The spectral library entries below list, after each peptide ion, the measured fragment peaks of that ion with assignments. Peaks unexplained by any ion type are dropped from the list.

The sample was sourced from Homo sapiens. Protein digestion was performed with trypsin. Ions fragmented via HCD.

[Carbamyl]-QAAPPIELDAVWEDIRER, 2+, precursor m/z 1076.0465
101.071/27 <imm. Q>
112.087/25 <imm. R-NH3>
141.102/33 <int(AP-CO)>
144.077/59 <a1>
159.092/30 <imm. W>
167.118/22 <int(PP-CO)>
169.097/29 <int(AP)>
172.072/341 <b1>
175.119/206 <y1>
183.149/75 <int(PI-CO)>
195.113/37 <int(PP)>
211.144/45 <int(PI)>
226.082/120 <b2-NH3>
243.109/999 <b2>
286.150/25 <a3>
297.119/74 <b3-NH3>
304.161/69 <y2>
308.197/183 <int(PPI)>
314.146/202 <b3>
340.186/80 <int(PIE)>
394.172/32 <b4-NH3>
399.236/45 <int(IRE)>
437.239/287 <int(PPIE)>
460.262/37 <y3>
550.323/100 <int(PPIEL)>
555.335/33 <y4-H2O>
556.320/135 <y4-NH3>
568.298/49 <int(PIELD)>
573.347/433 <y4>
587.304/381 <y9²⁺>
639.334/24 <int(PIELDA)>
644.818/24 <y10²⁺>
665.350/294 <int(PPIELD)>
671.346/65 <y5-NH3>
688.374/120 <y5>
701.360/81 <y11²⁺>
765.881/36 <y12²⁺>
800.390/42 <y6-NH3>
817.412/27 <y6>
870.950/150 <y14²⁺>
910.473/55 <y15-H2O²⁺>
910.967/203 <y15-NH3²⁺>
919.477/512 <y15²⁺>
954.994/48 <y16²⁺>
955.495/77 <y16²⁺+i>
986.470/85 <y7-NH3>
990.514/25 <y17²⁺>
1003.494/72 <y7>
1067.531/118 <prec-NH3²⁺>
1068.032/196 <prec-NH3²⁺+i>
1085.536/37 <y8-NH3>
1102.563/35 <y8>
1155.590/42 <y9-H2O>
1156.577/99 <y9-NH3>
1173.600/184 <y9>
1271.601/55 <y10-NH3>
1288.626/43 <y10>
1384.690/30 <y11-NH3>
1401.714/32 <y11>
1513.732/27 <y12-NH3>
1723.868/34 <y14-NH3>
1740.897/24 <y14>
1820.926/35 <y15-NH3>
Confidence in the match: very strong